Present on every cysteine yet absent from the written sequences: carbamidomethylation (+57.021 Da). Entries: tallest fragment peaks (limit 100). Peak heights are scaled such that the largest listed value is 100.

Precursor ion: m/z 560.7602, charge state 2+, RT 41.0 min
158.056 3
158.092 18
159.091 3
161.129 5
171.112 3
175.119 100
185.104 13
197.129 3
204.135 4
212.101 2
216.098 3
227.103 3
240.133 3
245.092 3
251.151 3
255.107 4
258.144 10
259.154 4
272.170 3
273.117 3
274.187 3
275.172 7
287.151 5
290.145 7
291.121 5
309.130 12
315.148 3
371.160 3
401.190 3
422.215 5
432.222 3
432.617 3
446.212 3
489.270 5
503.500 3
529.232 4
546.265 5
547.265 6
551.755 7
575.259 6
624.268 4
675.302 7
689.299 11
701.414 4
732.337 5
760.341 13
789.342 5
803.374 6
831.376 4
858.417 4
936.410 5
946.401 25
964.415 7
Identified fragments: {"y1-NH3+": 158.09, "y1+": 175.12, "b1+": 185.10, "y2-NH3+": 273.12, "y2+": 290.15, "b2-NH3+": 315.15, "y4+": 432.22, "b3+": 446.21, "y5-NH3+": 529.23, "y5+": 546.27, "a4+": 547.27, "precursor-H2O++": 551.76, "b4+": 575.26, "y6+": 675.30, "b5+": 689.30, "b6+": 760.34, "y7+": 789.34, "a7+": 803.37, "b7+": 831.38, "y8+": 936.41, "b8+": 946.40}
Rank 1: (fo)-RFNENAADR (confidence 85%)
Elemental formula: C45H69N17O17
Monoisotopic mass: 1119.5057 Da
Precursor mass error: +0.1 ppm
Share of listed intensity explained: 65%
Cleavages seen: 8 of 8
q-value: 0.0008
Protein: Zinc finger C2HC domain-containing protein 1A (Zc2hc1a, Q8BJH1)
Protein positions: 128-136
Organism: Mus musculus
Measured neutral mass: 1119.506 Da

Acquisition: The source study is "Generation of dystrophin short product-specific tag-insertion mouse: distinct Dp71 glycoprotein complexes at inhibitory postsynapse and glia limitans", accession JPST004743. Origin (species): Mus musculus. The peptides result from digestion with trypsin. The mass spectrometer used was Q Exactive, with HCD as the fragmentation method.